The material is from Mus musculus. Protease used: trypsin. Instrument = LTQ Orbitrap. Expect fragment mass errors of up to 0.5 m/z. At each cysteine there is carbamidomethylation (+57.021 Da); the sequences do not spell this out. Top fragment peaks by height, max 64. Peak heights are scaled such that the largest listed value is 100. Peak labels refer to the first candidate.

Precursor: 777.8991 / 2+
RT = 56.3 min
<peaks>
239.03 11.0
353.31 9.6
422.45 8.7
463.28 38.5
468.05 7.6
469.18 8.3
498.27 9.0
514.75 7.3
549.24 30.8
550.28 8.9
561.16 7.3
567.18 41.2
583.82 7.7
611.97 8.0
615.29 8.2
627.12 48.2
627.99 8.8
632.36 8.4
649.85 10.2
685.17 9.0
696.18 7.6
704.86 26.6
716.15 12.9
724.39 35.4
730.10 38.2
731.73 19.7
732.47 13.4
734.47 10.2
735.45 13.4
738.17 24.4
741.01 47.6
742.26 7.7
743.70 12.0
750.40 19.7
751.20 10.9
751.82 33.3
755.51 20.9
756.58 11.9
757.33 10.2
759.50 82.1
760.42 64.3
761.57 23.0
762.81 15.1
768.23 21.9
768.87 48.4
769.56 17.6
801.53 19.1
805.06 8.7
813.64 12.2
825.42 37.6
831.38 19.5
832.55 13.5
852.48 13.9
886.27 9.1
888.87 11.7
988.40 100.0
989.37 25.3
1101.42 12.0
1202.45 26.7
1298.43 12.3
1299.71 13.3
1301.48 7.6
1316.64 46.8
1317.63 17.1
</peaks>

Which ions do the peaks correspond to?
988.40: y8
768.87: precursor-H2O²⁺
627.12: y5
1316.64: y11
567.18: b5
730.10: b6
825.42: y7
724.39: y6
549.24: b5-H2O
1202.45: y10
989.37: y8 isotope
831.38: b7
1317.63: y11 isotope
832.55: b7 isotope
1101.42: y9
239.03: b2
353.31: b3
498.27: y4
627.99: y5 isotope
1301.48: b11

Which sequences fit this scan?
{"THNTLYTPEMLTK(+6.02)": 0.99}

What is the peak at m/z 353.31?
The signal at m/z 353.31 corresponds to b3, namely the first 3 residues (THN), charge 1+.

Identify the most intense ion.
It is y8 at m/z 988.40: the last 8 residues (YTPEMLTK), charge 1+.

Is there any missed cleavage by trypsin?
Missed cleavages: none.

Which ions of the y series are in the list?
y4, y5, y6, y7, y8, y9, y10 and y11.